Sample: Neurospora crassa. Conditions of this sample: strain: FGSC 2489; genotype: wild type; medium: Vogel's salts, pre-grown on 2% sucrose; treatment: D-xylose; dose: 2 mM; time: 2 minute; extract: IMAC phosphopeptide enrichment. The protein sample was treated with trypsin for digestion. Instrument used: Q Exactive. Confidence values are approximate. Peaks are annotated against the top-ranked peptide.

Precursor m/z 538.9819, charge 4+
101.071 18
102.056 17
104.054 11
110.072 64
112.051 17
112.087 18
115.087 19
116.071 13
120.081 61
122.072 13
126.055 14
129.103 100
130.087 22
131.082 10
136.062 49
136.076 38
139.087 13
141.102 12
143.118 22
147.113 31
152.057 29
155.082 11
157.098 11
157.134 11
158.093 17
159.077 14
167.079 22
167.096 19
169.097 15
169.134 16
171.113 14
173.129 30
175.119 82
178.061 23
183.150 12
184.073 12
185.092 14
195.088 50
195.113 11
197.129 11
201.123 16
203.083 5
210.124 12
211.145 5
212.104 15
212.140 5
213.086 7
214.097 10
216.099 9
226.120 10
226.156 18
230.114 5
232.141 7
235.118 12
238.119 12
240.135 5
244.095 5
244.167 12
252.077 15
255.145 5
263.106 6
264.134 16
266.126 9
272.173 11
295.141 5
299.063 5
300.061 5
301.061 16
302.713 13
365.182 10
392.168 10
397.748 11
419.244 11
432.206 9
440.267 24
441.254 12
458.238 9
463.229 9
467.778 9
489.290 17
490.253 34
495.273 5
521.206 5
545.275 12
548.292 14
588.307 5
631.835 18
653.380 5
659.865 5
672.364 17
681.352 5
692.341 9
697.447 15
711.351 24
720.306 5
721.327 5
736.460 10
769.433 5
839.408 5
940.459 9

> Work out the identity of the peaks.
101.071 (imm. Q) | 102.056 (imm. E) | 104.054 (imm. M) | 110.072 (imm. H) | 112.087 (imm. R-NH3) | 136.076 (imm. Y) | 158.093 (y1-NH3) | 167.096 (a2) | 175.119 (y1) | 195.088 (b2) | 210.124 (y3^2) | 266.126 (b3) | 392.168 (b5-H3PO4) | 419.244 (y3) | 548.292 (y4) | 631.835 (y10^2) | 711.351 (y5) | 839.408 (y6) | 940.459 (y7)

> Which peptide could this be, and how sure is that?
GHAGS[+79.9663]PHS[+79.9663]PPKTQYELMR
ID confidence: very high
Other candidates: none

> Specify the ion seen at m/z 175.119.
Peak m/z 175.119 -> y1: the last residue (R), charge 1+.

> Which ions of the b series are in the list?
b2 and b3.